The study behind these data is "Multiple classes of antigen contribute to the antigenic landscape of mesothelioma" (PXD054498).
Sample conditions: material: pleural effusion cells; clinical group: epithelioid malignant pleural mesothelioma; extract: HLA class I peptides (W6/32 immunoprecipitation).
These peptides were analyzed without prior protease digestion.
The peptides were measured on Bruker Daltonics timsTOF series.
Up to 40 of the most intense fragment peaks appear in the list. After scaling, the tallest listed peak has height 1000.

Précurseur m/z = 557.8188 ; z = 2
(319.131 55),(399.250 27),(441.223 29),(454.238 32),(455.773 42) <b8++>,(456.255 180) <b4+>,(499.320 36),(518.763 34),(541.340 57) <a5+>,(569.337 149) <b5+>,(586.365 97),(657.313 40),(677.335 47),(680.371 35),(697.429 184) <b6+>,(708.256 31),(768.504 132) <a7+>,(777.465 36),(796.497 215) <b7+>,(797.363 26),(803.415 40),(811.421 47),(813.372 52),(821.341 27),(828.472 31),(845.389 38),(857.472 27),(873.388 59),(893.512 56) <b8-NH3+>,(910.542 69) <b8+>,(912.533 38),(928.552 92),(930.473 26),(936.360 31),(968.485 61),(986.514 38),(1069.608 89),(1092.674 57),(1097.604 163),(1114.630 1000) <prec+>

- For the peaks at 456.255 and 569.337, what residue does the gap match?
  The gap amounts to 113.082; the matching residue is leucine or isoleucine (L/I) at residue mass 113.084.

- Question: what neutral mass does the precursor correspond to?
  It is 1113.623 Da, since (m/z − 1.00728) × 2 gives that value.

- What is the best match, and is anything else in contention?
  RVAEIKVNW
Assignment confidence: 0.99
Alternative assignments: nothing close